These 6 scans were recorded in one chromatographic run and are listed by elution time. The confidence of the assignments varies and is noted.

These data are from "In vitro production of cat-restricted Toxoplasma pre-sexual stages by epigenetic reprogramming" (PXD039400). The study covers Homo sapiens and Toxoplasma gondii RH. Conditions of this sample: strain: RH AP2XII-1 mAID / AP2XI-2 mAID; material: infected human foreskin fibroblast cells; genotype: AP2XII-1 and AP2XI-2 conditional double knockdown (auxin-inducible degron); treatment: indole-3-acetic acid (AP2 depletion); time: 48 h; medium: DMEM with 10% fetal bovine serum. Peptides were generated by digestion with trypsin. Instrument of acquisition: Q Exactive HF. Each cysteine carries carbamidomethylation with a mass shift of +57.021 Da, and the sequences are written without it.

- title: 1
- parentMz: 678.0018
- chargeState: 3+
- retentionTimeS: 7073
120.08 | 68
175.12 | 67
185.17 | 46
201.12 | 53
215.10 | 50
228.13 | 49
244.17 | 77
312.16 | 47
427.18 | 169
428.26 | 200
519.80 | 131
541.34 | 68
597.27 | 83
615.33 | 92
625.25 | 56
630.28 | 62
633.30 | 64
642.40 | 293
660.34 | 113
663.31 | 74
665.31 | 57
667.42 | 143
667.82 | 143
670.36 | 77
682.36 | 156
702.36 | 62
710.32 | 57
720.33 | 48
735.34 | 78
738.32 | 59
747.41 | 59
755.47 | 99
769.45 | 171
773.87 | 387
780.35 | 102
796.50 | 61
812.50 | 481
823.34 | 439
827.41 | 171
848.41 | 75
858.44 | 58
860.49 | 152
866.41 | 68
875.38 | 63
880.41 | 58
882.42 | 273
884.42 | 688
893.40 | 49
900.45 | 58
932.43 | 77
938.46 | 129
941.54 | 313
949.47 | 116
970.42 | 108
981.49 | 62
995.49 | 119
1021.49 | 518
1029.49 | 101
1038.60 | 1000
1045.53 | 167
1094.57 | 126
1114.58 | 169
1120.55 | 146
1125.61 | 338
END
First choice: VDISAPDVDVHGPDW(+31.99)HLK, probability 30%
Assignments: b_2 at 215.10 | internal-PDV at 312.16 | internal-PDVD at 427.18 | y_4 at 615.33 | internal-PDVDVH at 663.31 | y_11^2 at 667.82 | y_13^2 at 773.87 | y_6 at 827.41 | y_7-18 at 866.41 | y_7 at 884.42 | y_16-18^2 at 900.45 | y_8 at 1021.49 | y_9 at 1120.55

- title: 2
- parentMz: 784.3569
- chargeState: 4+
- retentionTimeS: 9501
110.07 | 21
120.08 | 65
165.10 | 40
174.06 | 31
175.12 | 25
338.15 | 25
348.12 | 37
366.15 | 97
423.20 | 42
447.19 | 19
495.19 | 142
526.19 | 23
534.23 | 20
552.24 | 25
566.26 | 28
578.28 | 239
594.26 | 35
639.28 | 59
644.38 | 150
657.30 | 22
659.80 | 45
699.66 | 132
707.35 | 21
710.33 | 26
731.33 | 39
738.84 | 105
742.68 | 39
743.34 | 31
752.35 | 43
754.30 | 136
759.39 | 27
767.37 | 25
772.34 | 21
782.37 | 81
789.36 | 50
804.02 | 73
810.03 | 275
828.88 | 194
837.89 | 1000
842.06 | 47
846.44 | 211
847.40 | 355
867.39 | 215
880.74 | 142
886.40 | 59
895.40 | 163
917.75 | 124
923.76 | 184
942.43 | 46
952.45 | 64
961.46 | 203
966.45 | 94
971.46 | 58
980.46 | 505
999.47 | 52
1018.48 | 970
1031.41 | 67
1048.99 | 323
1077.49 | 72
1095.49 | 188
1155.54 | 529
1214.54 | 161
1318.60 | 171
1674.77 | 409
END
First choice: FW(+31.99)EVISDEHGIDPTGTYHGDSDLQLDR, probability 90%
Modifications: dioxidation on W2
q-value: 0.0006
Assignments: immonium H at 110.07 | immonium F at 120.08 | y_1 at 175.12 | a_2 at 338.15 | internal-W(+31.99)E at 348.12 | b_2 at 366.15 | internal-HGID at 423.20 | internal-W(+31.99)EV at 447.19 | b_3 at 495.19 | a_4 at 566.26 | y_10^2 at 578.28 | b_4 at 594.26 | y_5 at 644.38 | internal-PTGTYH at 657.30 | y_11^2 at 659.80 | y_19^3 at 699.66 | y_12^2 at 710.33 | y_13^2 at 738.84 | y_20^3 at 742.68 | y_14^2 at 789.36 | y_22^3 at 810.03 | y_15-18^2 at 828.88 | y_15^2 at 837.89 | y_24^3 at 880.74 | y_16-18^2 at 886.40 | y_16^2 at 895.40 | y_25^3 at 923.76 | y_8 at 961.46 | y_18-18^2 at 971.46 | y_18^2 at 980.46 | y_9 at 1018.48 | y_19^2 at 1048.99 | y_10 at 1155.54 | y_22^2 at 1214.54 | y_11 at 1318.60 | y_15 at 1674.77

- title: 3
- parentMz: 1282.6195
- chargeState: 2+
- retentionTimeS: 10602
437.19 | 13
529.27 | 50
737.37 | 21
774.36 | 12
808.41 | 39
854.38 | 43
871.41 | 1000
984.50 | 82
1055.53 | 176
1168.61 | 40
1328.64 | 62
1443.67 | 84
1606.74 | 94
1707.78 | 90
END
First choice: LISAVENETYDCIAIPGGMPGAER via the M+1 peak, probability 90%
Modifications: only the fixed ones
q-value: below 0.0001
Assignments: y_5 at 529.27 | y_8 at 774.36 | y_16^2 at 854.38 | y_9 at 871.41 | y_10 at 984.50 | y_11 at 1055.53 | y_12 at 1168.61 | y_13 at 1328.64 | y_14 at 1443.67 | y_15 at 1606.74 | y_16 at 1707.78

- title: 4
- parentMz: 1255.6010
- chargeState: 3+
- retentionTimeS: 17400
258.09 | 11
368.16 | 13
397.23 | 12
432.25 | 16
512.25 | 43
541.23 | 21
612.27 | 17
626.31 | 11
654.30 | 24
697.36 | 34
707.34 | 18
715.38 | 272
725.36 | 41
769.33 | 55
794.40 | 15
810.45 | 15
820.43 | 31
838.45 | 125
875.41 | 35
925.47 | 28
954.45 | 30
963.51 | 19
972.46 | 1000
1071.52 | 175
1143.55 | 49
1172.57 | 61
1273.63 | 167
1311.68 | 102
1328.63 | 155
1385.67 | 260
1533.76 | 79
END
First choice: HTEPFLLSM(+15.99)ANAGPNTN(+0.98)GSQFFITTVPCPWLDGK, probability 60%; HTEPFLLSM(+15.99)ANAGPN(+0.98)TNGSQFFITTVPCPWLDGK, probability 10%; HTEPFLLSM(+15.99)ANAGPNTNGSQFFITTVPCPWLDGK via the M+1 peak, probability 10%
Assignments (best match): internal-PC at 258.09 | b_3 at 368.16 | internal-PWL at 397.23 | y_4 at 432.25 | internal-PWLD at 512.25 | internal-PCPW at 541.23 | b_5 at 612.27 | internal-PCPWL at 654.30 | y_6-18 at 697.36 | b_6-18 at 707.34 | y_6 at 715.38 | b_6 at 725.36 | internal-PCPWLD at 769.33 | a_7 at 810.45 | b_7-18 at 820.43 | b_7 at 838.45 | y_7 at 875.41 | b_8 at 925.47 | y_8-18 at 954.45 | y_8 at 972.46 | y_9 at 1071.52 | b_10 at 1143.55 | y_10 at 1172.57 | y_11 at 1273.63 | b_12 at 1328.63 | b_13 at 1385.67

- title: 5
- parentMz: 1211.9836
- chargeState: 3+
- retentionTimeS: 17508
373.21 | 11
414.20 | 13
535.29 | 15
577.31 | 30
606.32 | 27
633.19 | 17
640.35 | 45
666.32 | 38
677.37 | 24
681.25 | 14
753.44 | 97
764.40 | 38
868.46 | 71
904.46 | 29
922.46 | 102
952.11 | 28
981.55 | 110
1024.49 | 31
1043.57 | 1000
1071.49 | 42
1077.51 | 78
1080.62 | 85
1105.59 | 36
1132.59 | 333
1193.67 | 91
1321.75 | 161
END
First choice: PPPTAAAASASPLPASASPPIGGEDVGALVIDIGAHTVR via the M+3 peak, probability 90%
Modifications: none
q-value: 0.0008
Assignments: internal-PASAS at 414.20 | b_6 at 535.29 | b_7 at 606.32 | y_6 at 640.35 | b_8 at 677.37 | y_7 at 753.44 | b_9 at 764.40 | y_8 at 868.46 | b_11-18 at 904.46 | b_11 at 922.46 | y_9 at 981.55 | y_21^2 at 1043.57 | y_10 at 1080.62 | b_13 at 1132.59 | y_13 at 1321.75

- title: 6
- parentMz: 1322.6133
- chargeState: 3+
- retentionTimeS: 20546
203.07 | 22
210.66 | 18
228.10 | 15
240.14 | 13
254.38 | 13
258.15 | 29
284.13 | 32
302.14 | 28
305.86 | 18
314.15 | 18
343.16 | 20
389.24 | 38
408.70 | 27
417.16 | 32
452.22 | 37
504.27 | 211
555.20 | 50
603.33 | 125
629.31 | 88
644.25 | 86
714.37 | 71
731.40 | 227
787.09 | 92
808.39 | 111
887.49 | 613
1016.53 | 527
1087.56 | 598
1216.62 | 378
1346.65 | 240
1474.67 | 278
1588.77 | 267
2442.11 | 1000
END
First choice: DSVDSSASVDGGQQGDLEKLEEEIEEEAEGVQVDLEK via the M+3 peak, probability 85%
Modifications: none
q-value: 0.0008
Assignments: b_2 at 203.07 | y_2-18 at 258.15 | b_3-18 at 284.13 | b_3 at 302.14 | internal-GQQ at 314.15 | internal-QVD at 343.16 | y_3 at 389.24 | b_4 at 417.16 | y_4 at 504.27 | y_5 at 603.33 | b_7-18 at 644.25 | y_6-17 at 714.37 | y_6 at 731.40 | y_8 at 887.49 | y_9 at 1016.53 | y_10 at 1087.56 | y_11 at 1216.62 | y_13 at 1474.67